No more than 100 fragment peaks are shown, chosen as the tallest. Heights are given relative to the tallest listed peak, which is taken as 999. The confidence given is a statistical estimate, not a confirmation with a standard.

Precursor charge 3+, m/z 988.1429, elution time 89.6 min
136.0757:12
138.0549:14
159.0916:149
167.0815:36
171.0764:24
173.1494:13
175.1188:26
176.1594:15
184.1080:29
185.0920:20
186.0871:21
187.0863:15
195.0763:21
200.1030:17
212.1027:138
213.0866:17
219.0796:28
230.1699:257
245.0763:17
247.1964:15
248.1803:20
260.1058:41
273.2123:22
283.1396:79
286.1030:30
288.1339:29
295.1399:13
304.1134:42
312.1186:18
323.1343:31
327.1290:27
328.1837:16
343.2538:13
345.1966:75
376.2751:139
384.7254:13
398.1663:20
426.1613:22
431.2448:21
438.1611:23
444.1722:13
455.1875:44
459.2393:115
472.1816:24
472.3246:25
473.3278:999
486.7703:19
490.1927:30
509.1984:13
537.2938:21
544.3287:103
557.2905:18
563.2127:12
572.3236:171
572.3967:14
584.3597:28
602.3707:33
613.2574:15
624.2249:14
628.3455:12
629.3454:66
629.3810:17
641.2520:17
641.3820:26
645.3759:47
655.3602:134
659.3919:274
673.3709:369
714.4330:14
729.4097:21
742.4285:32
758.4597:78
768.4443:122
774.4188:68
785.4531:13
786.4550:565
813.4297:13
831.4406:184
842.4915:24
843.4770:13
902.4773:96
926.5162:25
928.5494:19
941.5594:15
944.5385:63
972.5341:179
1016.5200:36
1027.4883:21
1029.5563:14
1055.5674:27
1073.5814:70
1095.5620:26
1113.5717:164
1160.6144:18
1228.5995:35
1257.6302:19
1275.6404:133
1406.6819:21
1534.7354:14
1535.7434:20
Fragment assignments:
m/z 376.2751: y1 +K(tmt)
m/z 473.3278: y2 +P
m/z 602.3707: y3 +E
m/z 659.3919: y4 +G
m/z 774.4188: y5 +D
m/z 831.4406: y6 +G
m/z 902.4773: y7 +A
m/z 1016.5200: y8 +N
m/z 1113.5717: y9 +P
m/z 557.2905: y9^2+
m/z 1228.5995: y10 +D
m/z 345.1966: b1 +(tmt)-D
m/z 459.2393: b2 +N
m/z 572.3236: b3 +L
m/z 673.3709: b4 +T
m/z 786.4550: b5 +L
m/z 972.5341: b6 +W
m/z 1073.5814: b7 +T
m/z 1160.6144: b8 +S
m/z 1275.6404: b9 +D
m/z 1406.6819: b10 +M
m/z 1534.7354: b11 +Q
m/z 584.3597: y3-H2O
m/z 641.3820: y4-H2O
m/z 813.4297: y6-H2O
m/z 1095.5620: y9-H2O
m/z 655.3602: b4-H2O
m/z 768.4443: b5-H2O
m/z 1055.5674: b7-H2O
m/z 1257.6302: b9-H2O
m/z 431.2448: a2
m/z 544.3287: a3
m/z 645.3759: a4
m/z 758.4597: a5
m/z 944.5385: a6
m/z 184.1080: internal-PN-CO
m/z 185.0920: internal-DP-CO
m/z 186.0871: internal-NA
m/z 200.1030: internal-QA
m/z 212.1027: internal-PN
m/z 213.0866: internal-DP
m/z 245.0763: internal-ED
m/z 260.1058: internal-MQ
m/z 283.1396: internal-PNA
m/z 286.1030: internal-TSD-H2O
m/z 288.1339: internal-WT
m/z 304.1134: internal-TSD
m/z 327.1290: internal-DPN
m/z 398.1663: internal-DPNA
m/z 444.1722: internal-QAED
m/z 455.1875: internal-PNAGD
m/z 490.1927: internal-WTSD
m/z 159.0916: immonium W
m/z 230.1699: cleaved tag
m/z 1535.7434: b11 isotope
Candidate: (tmt)-DNLTLWTSDMQAEDPNAGDGEPK(tmt), probability 99%
Modifications: a TMT 6/10/11-plex tag on the N-terminus and a TMT 6/10/11-plex tag on K23
Chemical formula: C120[13C]8H198N30[15N]2O46S
Precursor mass error: +0.0 ppm
Explained intensity: 86%
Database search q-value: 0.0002
Measured neutral mass: 2961.407 Da
Stretches of unproven order: A12-E13

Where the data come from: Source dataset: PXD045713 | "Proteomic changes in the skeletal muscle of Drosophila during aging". The sample was sourced from Drosophila melanogaster. Protease used: trypsin. Fragmentation: HCD; instrument: Orbitrap Fusion.